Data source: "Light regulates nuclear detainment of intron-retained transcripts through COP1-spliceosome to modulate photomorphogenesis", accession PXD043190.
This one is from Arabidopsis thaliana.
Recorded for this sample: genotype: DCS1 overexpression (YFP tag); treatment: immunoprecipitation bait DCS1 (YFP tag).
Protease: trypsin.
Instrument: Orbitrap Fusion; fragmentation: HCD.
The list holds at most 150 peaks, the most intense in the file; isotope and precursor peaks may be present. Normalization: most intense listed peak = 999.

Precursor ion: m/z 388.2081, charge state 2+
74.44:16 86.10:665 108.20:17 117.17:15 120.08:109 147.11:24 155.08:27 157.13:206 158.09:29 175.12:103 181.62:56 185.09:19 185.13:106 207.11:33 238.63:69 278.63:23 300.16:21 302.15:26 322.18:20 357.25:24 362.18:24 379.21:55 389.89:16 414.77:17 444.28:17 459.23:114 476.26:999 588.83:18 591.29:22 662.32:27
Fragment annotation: 175.12 -> y_1 +R, 322.18 -> y_2 +F, 379.21 -> y_3 +G, 476.26 -> y_4 +P, 238.63 -> y_4^2+, 591.29 -> y_5 +D, 662.32 -> y_6 +A, 185.13 -> b_2 +LA, 300.16 -> b_3 +D, 158.09 -> y_1-17, 362.18 -> y_3-17, 459.23 -> y_4-17, 157.13 -> a_2, 155.08 -> internal-PG, 302.15 -> internal-PGF, 86.10 -> imm(L/I), 120.08 -> imm(F)
Leading candidate: LADPGFR (prob. 99%)
Formula: C35H54N10O10 | Monoisotopic mass: 774.4024 Da | Precursor error: -1.0 ppm | Share of listed intensity explained: 90% | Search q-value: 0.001 | Observed mass: 774.402 Da | Stretches of unproven order: none